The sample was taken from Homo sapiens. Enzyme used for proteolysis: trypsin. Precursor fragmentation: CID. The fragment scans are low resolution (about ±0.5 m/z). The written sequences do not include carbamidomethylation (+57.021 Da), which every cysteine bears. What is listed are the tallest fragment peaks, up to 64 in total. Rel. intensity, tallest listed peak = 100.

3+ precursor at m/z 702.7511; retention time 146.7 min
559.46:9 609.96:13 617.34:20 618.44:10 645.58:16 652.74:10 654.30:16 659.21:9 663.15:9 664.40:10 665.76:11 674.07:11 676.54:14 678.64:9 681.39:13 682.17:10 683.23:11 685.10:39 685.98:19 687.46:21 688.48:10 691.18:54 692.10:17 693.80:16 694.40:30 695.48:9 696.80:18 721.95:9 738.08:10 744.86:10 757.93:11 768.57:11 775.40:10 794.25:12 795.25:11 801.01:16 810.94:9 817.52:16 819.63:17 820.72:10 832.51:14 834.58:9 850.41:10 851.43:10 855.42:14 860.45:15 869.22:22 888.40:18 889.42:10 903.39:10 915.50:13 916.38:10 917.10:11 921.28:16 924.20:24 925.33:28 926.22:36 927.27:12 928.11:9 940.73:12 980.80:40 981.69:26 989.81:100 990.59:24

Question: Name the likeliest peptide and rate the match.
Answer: {"KQLVVLAVEHTALALMEIK": "99%"}

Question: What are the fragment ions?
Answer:
  817.52 y7
  819.63 y15²⁺
  869.22 y16²⁺
  559.46 b10²⁺
  609.96 b11²⁺
  645.58 b12²⁺
  794.25 b15²⁺
  924.20 b17²⁺
  980.80 b18²⁺ or b9
  989.81 y18²⁺ or y9

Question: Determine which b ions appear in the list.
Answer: b10, b11, b12, b15 and b17.

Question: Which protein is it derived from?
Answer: Growth arrest-specific protein 6 (GAS6, Q14393), residues 550 to 568.

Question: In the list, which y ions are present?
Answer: y7, y15 and y16.